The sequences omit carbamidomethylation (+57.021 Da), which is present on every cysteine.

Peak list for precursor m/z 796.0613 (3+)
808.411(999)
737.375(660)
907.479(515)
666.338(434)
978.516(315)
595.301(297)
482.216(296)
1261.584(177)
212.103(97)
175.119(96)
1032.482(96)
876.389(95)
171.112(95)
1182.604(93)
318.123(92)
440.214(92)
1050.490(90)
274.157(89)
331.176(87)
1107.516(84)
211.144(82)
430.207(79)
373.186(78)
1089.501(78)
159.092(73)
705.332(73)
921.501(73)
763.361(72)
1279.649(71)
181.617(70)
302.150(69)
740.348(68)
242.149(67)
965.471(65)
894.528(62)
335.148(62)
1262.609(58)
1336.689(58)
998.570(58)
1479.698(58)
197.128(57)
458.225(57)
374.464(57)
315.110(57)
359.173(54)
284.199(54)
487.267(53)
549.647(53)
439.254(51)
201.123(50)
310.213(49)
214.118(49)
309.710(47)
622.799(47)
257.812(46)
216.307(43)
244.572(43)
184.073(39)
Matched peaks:
y1: 175.119
y2: 335.148
y3: 482.216
y4: 595.301
y5: 666.338
y6: 737.375
y7: 808.411
y8: 907.479
y9: 978.516
y11: 1182.604
y12: 1279.649
y13: 1336.689
b5: 458.225
b8: 763.361
b11: 1050.490
b12: 1107.516
b14: 1261.584
b16: 1479.698
y2-17: 318.123
b5-18: 440.214
b9-18: 876.389
b11-18: 1032.482
b12-18: 1089.501
a2: 201.123
int(AV): 171.112
int(GPG): 212.103
int(GVG): 214.118
int(AVA): 242.149
int(PGF): 302.150
int(GPGF): 359.173
int(PGFA): 373.186
Proposed peptide: LDAGTFGTMGVGPGFAVAAALFCR (almost certain)
PTMs: only the fixed ones
Calculated mass: 2385.1610 Da
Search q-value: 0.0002
Protein match: 2-hydroxyacyl-CoA lyase (Hacl, Q7K3B7)
Position in protein: 408-431

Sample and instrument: The sample was sourced from Drosophila melanogaster. Sample details: material: ovary; extract: streptavidin-enriched biotinylated peptides. Enzyme used for proteolysis: trypsin. Spectra from Orbitrap Eclipse, fragmentation method HCD.